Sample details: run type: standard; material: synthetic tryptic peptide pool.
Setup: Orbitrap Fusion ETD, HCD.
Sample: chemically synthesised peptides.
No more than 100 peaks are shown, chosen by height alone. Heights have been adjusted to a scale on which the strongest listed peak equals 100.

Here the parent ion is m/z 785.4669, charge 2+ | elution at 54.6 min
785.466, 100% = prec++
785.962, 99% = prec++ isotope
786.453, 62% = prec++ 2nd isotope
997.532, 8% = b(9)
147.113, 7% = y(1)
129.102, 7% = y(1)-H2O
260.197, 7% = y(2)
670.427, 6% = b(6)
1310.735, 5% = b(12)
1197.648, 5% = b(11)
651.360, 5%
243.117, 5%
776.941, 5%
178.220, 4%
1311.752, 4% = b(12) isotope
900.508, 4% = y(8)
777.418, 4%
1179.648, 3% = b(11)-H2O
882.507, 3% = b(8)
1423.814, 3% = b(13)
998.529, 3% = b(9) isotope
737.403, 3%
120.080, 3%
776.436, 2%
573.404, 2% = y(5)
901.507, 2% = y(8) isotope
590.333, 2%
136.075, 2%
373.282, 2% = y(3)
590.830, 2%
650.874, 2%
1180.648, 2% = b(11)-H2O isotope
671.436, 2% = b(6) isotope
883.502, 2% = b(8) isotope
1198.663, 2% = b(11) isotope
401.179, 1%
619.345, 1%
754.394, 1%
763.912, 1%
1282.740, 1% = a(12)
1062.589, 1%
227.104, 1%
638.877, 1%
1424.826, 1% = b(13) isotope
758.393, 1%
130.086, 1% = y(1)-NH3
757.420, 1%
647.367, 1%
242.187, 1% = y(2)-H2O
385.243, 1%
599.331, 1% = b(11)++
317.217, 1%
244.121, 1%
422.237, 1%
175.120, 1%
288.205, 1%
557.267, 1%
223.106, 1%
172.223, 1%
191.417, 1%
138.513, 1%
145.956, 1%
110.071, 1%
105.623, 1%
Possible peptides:
1. SSLRLIPDDLSLLK: confident
Formula: C70H124N18O22 | Calculated monoisotopic mass: 1568.9138 Da | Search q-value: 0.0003 | Precursor neutral mass: 1568.919 Da